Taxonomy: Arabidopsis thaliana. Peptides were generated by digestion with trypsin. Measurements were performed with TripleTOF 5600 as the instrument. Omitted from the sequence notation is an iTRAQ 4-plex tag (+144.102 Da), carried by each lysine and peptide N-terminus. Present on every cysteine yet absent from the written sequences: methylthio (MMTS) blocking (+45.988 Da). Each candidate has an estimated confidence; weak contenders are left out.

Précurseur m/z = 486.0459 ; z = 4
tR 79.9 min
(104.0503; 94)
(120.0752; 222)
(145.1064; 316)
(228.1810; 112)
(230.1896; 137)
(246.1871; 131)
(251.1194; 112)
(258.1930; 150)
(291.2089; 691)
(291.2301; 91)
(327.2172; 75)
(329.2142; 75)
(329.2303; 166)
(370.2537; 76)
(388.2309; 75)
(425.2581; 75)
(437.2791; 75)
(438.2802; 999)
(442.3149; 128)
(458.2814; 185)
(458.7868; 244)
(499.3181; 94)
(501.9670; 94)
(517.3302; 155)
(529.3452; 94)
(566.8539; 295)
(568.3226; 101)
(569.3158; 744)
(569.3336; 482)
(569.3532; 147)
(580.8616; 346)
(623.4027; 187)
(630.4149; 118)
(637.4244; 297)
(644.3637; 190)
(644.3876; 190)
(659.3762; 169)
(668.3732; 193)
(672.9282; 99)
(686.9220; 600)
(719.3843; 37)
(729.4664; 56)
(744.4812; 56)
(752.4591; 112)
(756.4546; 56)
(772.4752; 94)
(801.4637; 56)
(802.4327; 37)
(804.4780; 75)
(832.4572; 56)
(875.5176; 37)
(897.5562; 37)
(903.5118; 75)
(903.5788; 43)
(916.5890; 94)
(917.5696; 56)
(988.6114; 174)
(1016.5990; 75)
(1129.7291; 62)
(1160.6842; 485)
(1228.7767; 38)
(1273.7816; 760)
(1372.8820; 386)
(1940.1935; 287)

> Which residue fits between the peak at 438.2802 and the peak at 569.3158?
The residue matching the gap of 131.0356 is methionine (M), residue mass 131.0405.

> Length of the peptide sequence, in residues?
13 residues in total.

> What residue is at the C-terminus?
K = lysine.

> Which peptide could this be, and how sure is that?
* LALSDKPFLVMFK - 0.99

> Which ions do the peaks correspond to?
104.0503 [imm M]; 258.1930 [b1+]; 329.2303 [b2+]; 438.2802 [y2+]; 442.3149 [b3+]; 458.7868 [b6++]; 529.3452 [b4+]; 569.3158 [y3+]; 644.3637 [b5+]; 686.9220 [b10++]; 1160.6842 [b8+]; 1273.7816 [b9+]

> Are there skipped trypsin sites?
Zero.